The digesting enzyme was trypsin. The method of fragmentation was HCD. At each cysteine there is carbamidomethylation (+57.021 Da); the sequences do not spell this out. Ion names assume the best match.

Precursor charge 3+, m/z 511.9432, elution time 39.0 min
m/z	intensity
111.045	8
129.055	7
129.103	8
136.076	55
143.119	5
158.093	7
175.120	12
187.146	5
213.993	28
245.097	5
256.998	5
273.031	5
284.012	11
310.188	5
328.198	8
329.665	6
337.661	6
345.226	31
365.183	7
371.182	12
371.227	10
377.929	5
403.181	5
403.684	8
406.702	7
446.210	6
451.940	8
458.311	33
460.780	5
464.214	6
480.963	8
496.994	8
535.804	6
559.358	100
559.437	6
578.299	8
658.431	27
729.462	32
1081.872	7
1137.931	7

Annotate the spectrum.
136.076	Y immonium
158.093	y1-17
175.120	y1
245.097	internal PM[Oxidation]
328.198	y3-17
329.665	b6^2
345.226	y3
371.227	internal VTLG
403.181	b7^2
446.210	b4-18
458.311	y4
464.214	b4
535.804	y10^2
559.358	y5
658.431	y6
729.462	y7

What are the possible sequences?
YGKDPPM[Oxidation]AVTLGLR
ID confidence: almost certain

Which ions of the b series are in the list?
b4, b6 and b7.

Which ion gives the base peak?
At m/z 559.358: y5, corresponding to the last 5 residues (TLGLR), charge 1+.

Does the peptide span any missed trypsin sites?
1, C-terminal to K3.